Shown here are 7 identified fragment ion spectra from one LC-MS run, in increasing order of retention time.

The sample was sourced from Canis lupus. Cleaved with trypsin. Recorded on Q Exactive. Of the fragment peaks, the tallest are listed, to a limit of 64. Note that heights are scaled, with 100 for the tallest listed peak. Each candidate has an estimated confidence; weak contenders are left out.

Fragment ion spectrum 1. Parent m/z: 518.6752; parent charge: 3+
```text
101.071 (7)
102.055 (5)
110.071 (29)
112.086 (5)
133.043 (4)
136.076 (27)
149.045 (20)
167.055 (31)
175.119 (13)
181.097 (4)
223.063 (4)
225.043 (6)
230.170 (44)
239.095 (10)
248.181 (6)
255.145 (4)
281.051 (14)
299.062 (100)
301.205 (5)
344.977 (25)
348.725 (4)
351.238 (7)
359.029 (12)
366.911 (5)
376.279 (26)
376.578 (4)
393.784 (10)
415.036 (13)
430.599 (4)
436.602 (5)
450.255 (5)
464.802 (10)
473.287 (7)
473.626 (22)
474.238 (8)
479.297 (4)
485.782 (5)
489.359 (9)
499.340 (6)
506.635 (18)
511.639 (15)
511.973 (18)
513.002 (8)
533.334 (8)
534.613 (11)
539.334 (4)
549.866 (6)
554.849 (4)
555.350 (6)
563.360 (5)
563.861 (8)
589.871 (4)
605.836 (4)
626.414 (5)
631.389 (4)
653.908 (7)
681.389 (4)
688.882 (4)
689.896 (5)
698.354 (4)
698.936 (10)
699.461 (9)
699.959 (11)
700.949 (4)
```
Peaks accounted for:
ion	m/z
immonium H	110.071
intact tag	230.170
b2(2+)	351.238
y1	376.279
b4(2+)	464.802
y2	489.359
p-NH3(3+)	513.002
b5(2+)	533.334
b6(2+)	589.871
y3	626.414
Match: [TMT6plex]-K[TMT6plex]NINHIK[TMT6plex]
ID confidence: fairly high, 90%
Modifications: a TMT 6/10/11-plex tag on the N-terminus, a TMT 6/10/11-plex tag on K1 and a TMT 6/10/11-plex tag on K7 | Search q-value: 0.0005 | Order not fixed by the main ion series: K1-N2, I3-N4

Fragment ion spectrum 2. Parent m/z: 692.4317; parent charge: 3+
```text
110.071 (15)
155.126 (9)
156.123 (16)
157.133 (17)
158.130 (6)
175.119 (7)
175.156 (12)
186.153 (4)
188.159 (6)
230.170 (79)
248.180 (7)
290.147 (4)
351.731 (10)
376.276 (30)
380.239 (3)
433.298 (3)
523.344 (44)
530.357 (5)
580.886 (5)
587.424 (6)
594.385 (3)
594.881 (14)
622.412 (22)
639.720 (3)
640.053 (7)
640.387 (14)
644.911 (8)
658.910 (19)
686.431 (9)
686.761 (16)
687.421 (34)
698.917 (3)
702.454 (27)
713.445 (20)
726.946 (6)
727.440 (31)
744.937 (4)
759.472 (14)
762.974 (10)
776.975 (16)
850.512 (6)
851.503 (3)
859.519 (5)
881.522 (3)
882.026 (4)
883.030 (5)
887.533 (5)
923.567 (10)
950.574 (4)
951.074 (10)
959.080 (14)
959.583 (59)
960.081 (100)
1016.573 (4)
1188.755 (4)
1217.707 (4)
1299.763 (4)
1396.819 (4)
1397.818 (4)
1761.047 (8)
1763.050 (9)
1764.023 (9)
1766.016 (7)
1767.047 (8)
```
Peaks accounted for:
ion	m/z
immonium H	110.071
intact tag	230.170
b2(2+)	351.731
y1	376.276
y4(2+)	380.239
y2	523.344
b3(2+)	530.357
b1	587.424
b4(2+)	594.881
y3	622.412
b5(2+)	658.910
p-H2O(3+)	686.431
p-NH3(3+)	686.761
y7(2+)	687.421
b2	702.454
b6(2+)	727.440
y8(2+)	744.937
y4	759.472
b7(2+)	776.975
b8(2+)	850.512
y5	887.533
y6	1016.573
b4	1188.755
Match: [TMT6plex]-K[TMT6plex]DK[TMT6plex]EQHVFK[TMT6plex]
ID confidence: high, 99%
Modifications: a TMT 6/10/11-plex tag on the N-terminus, a TMT 6/10/11-plex tag on K1, a TMT 6/10/11-plex tag on K3 and a TMT 6/10/11-plex tag on K9 | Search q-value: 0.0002 | Order not fixed by the main ion series: none

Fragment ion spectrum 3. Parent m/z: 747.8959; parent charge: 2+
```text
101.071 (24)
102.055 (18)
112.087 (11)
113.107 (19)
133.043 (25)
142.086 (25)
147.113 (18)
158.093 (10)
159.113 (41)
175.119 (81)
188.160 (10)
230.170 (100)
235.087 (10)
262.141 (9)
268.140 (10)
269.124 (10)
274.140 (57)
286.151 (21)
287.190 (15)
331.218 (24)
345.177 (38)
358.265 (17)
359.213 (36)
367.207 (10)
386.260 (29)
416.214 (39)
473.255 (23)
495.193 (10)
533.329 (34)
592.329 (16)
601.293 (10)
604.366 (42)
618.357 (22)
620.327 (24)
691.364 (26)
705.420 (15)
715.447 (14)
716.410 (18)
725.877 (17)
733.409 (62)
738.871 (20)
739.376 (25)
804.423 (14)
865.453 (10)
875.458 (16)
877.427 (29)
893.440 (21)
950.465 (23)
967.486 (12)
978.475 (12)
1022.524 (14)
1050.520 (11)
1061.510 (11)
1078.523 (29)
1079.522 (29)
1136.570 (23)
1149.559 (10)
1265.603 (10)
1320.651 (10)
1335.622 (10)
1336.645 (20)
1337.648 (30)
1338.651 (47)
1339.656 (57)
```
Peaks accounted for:
ion	m/z
immonium Q	101.071
immonium E	102.055
immonium R-NH3	112.087
y1-NH3	158.093
y1	175.119
intact tag	230.170
y2-NH3	286.151
a1	331.218
b1	359.213
b2	473.255
a3	592.329
y5	618.357
b3	620.327
b4	691.364
p-NH3(2+)	739.376
y7	804.423
y8	875.458
b6	877.427
b7	978.475
y9	1022.524
b8-H2O	1061.510
b8	1079.522
y10	1136.570
Match: [TMT6plex]-ENFAGETTLQR
ID confidence: fairly high, 90%
Modifications: a TMT 6/10/11-plex tag on the N-terminus | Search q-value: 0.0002 | Order not fixed by the main ion series: G5-E6, L9-Q10

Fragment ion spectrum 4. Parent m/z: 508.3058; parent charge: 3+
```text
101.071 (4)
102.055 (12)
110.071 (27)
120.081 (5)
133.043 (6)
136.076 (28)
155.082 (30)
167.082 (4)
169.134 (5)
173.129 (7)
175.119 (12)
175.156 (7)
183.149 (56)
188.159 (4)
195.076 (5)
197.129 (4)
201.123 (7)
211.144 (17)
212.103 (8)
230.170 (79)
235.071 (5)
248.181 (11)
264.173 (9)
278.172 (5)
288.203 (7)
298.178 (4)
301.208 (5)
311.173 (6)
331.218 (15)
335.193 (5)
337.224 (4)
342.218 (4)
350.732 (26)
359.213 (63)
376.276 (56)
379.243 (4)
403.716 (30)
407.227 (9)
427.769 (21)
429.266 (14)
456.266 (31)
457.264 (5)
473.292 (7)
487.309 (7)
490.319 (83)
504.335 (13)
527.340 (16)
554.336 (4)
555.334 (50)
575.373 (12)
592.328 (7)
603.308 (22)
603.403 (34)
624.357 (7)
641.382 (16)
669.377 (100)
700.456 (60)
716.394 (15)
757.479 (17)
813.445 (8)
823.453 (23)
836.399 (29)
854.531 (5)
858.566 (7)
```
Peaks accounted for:
ion	m/z
immonium E	102.055
internal-PG	155.082
internal-PV-CO	169.134
internal-PL-CO	183.149
internal-PV	197.129
internal-PL	211.144
internal-NP	212.103
intact tag	230.170
internal-PVN	311.173
a1	331.218
y4-NH3(2+)	342.218
y4(2+)	350.732
b1	359.213
y1	376.276
y5(2+)	379.243
y6(2+)	427.769
b2	456.266
y2-NH3	473.292
y2	490.319
a3	527.340
b3	555.334
y3	603.403
a4	641.382
b4	669.377
y4	700.456
y5	757.479
b6	823.453
y6	854.531
Match: [TMT6plex]-EPVNPGPLNK[TMT6plex]
ID confidence: high, 99%
Modifications: a TMT 6/10/11-plex tag on the N-terminus and a TMT 6/10/11-plex tag on K10 | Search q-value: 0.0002 | Order not fixed by the main ion series: none

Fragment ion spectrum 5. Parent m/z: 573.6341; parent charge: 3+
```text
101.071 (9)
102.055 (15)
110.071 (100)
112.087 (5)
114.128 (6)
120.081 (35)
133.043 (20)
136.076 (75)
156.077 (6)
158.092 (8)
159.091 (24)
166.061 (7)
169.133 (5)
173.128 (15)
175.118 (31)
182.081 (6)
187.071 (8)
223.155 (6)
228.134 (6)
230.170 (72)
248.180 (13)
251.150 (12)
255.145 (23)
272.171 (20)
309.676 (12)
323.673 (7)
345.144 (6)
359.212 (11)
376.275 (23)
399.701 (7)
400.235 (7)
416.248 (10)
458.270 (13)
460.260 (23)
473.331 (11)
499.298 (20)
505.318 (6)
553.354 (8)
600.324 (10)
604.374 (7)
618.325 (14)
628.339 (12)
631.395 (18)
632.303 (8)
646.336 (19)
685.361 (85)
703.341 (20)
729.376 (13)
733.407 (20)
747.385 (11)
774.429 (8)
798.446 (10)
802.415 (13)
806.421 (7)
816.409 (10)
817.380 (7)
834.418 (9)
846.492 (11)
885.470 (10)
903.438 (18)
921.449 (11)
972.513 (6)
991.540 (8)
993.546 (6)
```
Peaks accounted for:
ion	m/z
immonium Q	101.071
immonium E	102.055
immonium R-NH3	112.087
y1-NH3	158.092
immonium W	159.091
y1	175.118
intact tag	230.170
y2-NH3	255.145
y2	272.171
b1	359.212
b2	460.260
y4	499.298
y5	628.339
b3	646.336
y6	685.361
b4-H2O	729.376
b4	747.385
y7	798.446
a5	806.421
b5-H2O	816.409
b5	834.418
y8	885.470
b6-H2O	903.438
b6	921.449
y9	972.513
Match: [TMT6plex]-ETWTSSIGEVQPR
ID confidence: high, 99%
Modifications: a TMT 6/10/11-plex tag on the N-terminus | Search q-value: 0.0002 | Order not fixed by the main ion series: V10-Q11

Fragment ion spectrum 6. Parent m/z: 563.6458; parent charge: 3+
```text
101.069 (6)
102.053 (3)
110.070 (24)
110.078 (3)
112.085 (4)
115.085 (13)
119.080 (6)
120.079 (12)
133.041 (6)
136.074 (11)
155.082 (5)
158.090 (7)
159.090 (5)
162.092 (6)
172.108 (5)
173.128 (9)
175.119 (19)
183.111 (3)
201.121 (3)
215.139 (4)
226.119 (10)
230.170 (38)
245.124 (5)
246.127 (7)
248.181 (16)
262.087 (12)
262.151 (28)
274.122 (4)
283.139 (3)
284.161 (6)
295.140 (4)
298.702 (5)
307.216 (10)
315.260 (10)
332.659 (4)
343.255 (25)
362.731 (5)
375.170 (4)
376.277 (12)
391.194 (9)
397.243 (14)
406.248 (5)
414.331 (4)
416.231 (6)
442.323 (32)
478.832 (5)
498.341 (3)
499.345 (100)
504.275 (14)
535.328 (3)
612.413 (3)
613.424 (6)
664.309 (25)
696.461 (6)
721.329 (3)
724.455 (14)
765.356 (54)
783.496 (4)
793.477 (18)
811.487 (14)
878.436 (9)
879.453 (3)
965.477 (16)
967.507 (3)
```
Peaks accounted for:
ion	m/z
internal-GP	155.082
y1-NH3	158.090
internal-SI-CO	173.128
y1	175.119
internal-SI-H2O	183.111
internal-SI	201.121
internal-IT	215.139
internal-PQ	226.119
intact tag	230.170
y2-NH3	245.124
internal-C[Carbamidomethyl]L-CO	246.127
internal-TC[Carbamidomethyl]	262.087
y2	262.151
internal-C[Carbamidomethyl]L	274.122
internal-GPQ	283.139
a1	315.260
y5(2+)	332.659
b1	343.255
internal-ITC[Carbamidomethyl]	375.170
y3	391.194
a2	414.331
b2	442.323
b3	499.345
y4	504.275
y5	664.309
a5	696.461
b5	724.455
y6	765.356
a6	783.496
b6-H2O	793.477
b6	811.487
y7	878.436
y8	965.477
Match: [TMT6plex]-LVGPQSITC[Carbamidomethyl]LESR
ID confidence: high, 99%
Modifications: a TMT 6/10/11-plex tag on the N-terminus and carbamidomethylation on C9 | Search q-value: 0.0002 | Order not fixed by the main ion series: P4-Q5

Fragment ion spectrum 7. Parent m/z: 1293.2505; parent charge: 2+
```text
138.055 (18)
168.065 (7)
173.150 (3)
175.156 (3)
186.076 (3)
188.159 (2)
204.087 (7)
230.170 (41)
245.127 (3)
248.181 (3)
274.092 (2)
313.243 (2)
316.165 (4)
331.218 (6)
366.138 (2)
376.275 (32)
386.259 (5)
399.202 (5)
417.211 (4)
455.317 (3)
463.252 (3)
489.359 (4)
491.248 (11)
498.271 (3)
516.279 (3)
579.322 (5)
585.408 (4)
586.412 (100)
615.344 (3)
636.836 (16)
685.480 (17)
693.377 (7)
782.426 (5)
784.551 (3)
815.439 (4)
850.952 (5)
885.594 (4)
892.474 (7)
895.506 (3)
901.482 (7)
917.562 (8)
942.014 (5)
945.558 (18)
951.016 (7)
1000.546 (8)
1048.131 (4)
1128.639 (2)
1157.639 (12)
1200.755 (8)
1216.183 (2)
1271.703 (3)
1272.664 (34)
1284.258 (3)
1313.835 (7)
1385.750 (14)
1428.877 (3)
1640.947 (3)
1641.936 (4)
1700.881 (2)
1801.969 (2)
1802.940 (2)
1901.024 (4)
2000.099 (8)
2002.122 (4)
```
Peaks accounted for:
ion	m/z
intact tag	230.170
internal-PF	245.127
internal-PFA	316.165
b1	331.218
y1	376.275
internal-PFAT	417.211
internal-PK[TMT6plex]	455.317
a2	463.252
y2	489.359
b2	491.248
internal-PFATV	516.279
y3	586.412
internal-C[Carbamidomethyl]PK[TMT6plex]	615.344
y4	685.480
b8(2+)	693.377
internal-PK[TMT6plex]PDD	782.426
y5	784.551
b10(2+)	815.439
b11(2+)	850.952
y6	885.594
b12-H2O(2+)	892.474
internal-PK[TMT6plex]PDDI	895.506
b12(2+)	901.482
a4	917.562
b13-H2O(2+)	942.014
b4	945.558
b13(2+)	951.016
b14(2+)	1000.546
y15(2+)	1048.131
b6	1157.639
y9	1200.755
b7	1272.664
p-H2O(2+)	1284.258
y10	1313.835
b8	1385.750
y11	1428.877
y13	1640.947
y13 13C	1641.936
b12	1801.969
b13	1901.024
b14	2000.099
Match: [TMT6plex]-TC[Carbamidomethyl]PK[TMT6plex]PDDIPFATVVPLK[TMT6plex]
ID confidence: high, 99%
Modifications: a TMT 6/10/11-plex tag on the N-terminus, carbamidomethylation on C2, a TMT 6/10/11-plex tag on K4 and a TMT 6/10/11-plex tag on K17 | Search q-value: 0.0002 | Order not fixed by the main ion series: P3-K4, P5-D6, P9-F10